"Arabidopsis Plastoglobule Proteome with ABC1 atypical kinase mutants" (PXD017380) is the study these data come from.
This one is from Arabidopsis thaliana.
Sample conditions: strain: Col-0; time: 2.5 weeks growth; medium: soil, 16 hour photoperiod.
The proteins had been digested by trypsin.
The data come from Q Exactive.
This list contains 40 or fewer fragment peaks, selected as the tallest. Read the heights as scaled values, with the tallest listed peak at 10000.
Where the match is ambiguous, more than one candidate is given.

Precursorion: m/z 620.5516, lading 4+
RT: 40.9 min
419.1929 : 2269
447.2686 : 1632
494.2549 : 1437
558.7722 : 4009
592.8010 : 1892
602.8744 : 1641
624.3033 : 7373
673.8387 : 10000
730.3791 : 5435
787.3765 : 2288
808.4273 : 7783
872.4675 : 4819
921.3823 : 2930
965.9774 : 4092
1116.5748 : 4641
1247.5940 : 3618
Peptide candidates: {"DGFVMGEGAGVLVMESLEHAM(ox)KR": "90%"}
Formula: C105H171N29O34S3 | Precursor error: +2.7 ppm | Intensity explained: 86% | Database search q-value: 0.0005 | Measured neutral mass: 2478.177 Da
Fragment annotation: b4 419.1929, y8^2 494.2549, y9^2 558.7722, y10^2 624.3033, y11^2 673.8387, y12^2 730.3791, y6 787.3765, y14^2 808.4273, y16^2 872.4675, b10 921.3823, y9 1116.5748, y10 1247.5940